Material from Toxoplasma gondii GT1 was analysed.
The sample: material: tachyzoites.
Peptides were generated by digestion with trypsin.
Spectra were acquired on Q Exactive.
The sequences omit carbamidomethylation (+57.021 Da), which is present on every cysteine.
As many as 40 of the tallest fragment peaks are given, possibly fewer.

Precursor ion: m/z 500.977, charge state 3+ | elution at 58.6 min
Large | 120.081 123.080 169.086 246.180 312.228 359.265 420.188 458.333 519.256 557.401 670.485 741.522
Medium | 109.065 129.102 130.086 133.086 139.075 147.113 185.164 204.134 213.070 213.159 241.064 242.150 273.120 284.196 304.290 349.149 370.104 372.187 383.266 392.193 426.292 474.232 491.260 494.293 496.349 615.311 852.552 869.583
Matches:
1) FSNAVLQALVVLVK: 99%
Elemental formula: C71H121N17O18
Calculated mass: 1499.9076 Da
Intensity explained: 75%
Cleavages seen: 11 of 13
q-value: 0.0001
Protein match: Vesicle-fusing ATPase (TGGT1_318510, A0A125YPA5)
Neutral mass: 1499.909 Da
Stretches of unproven order: F1-N3
Ions assigned: 120.081 immonium F, 129.102 y1-H2O, 130.086 y1-NH3, 147.113 y1, 185.164 int(VL-CO), 213.159 int(VL), 242.150 int(LQ), 246.180 y2, 273.120 int(SNA), 284.196 int(AVL), 312.228 int(LVV), 349.149 b3, 359.265 y3, 372.187 int(SNAV), 383.266 int(ALVV), 392.193 a4, 420.188 b4, 458.333 y4, 491.260 a5, 519.256 b5, 557.401 y5, 615.311 b6-NH3, 670.485 y6, 741.522 y7, 852.552 y8-NH3, 869.583 y8